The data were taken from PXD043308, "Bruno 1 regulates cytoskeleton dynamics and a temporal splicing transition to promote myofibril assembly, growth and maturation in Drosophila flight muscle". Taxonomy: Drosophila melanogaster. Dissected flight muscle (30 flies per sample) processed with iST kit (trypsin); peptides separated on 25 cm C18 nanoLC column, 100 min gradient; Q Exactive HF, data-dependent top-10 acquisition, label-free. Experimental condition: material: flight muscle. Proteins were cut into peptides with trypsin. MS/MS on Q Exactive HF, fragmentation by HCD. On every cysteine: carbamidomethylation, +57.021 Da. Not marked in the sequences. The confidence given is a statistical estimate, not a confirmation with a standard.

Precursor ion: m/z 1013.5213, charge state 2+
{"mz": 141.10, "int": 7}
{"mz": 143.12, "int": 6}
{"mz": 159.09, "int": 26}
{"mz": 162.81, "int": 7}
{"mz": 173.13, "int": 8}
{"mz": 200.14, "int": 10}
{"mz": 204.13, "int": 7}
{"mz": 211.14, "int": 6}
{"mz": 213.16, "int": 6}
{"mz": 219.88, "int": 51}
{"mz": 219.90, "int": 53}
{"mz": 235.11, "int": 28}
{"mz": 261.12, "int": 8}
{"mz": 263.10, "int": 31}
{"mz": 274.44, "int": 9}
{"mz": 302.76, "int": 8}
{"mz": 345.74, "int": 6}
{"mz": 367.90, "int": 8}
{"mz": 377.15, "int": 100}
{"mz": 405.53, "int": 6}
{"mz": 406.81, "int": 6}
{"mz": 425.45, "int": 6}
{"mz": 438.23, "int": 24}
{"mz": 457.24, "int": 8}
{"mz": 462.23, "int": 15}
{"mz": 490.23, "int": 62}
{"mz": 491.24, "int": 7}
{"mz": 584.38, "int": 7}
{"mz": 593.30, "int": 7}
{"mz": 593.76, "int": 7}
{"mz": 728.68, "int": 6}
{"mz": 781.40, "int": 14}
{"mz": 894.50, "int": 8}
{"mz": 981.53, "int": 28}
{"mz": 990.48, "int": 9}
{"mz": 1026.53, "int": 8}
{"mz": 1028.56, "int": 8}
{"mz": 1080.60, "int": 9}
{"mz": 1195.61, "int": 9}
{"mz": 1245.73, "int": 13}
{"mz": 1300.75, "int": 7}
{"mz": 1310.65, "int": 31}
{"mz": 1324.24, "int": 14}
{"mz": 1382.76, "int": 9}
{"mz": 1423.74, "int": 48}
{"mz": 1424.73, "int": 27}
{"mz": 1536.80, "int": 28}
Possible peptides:
1) DFNIILDDVSLTELSFGK [high]
Calculated monoisotopic mass: 2025.0306 Da; Intensity explained: 54%; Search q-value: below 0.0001; Protein match: Prohibitin (Phb2, A8DYI6); Neutral mass: 2025.028 Da
Labelled peaks: 377.15 (b_3) | 490.23 (b_4) | 1423.74 (y_13) | 263.10 (b_2) | 1310.65 (y_12) | 235.11 (a_2) | 1536.80 (y_14) | 981.53 (y_9) | 438.23 (y_4) | 462.23 (a_4) | 781.40 (y_7) | 1195.61 (y_11) | 1080.60 (y_10) | 894.50 (y_8) | 204.13 (y_2)